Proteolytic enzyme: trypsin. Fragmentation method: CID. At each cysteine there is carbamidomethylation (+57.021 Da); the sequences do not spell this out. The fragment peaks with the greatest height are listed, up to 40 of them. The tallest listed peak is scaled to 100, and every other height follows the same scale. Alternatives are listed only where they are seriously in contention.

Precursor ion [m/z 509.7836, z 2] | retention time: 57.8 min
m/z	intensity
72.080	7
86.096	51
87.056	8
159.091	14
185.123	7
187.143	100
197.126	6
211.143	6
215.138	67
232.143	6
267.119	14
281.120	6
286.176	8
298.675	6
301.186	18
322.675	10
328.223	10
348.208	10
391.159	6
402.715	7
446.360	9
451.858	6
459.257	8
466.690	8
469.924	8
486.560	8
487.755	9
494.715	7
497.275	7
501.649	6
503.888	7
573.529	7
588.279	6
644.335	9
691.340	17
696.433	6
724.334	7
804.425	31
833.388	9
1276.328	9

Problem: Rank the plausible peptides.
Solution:
  TLINFEPGK [0.95]

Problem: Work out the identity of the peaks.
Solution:
86.096  immonium L/I
87.056  immonium N
187.143  a_2
197.126  b_2-H2O
215.138  b_2
301.186  y_3
328.223  b_3
391.159  internal NFE
402.715  y_7(2+)
459.257  y_8(2+)
691.340  y_6
804.425  y_7

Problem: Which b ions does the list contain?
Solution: b2 and b3.

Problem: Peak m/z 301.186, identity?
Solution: For m/z 301.186, the assignment is y_3: the last 3 residues (PGK), charge 1+.

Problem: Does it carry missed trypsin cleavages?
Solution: Count: 0.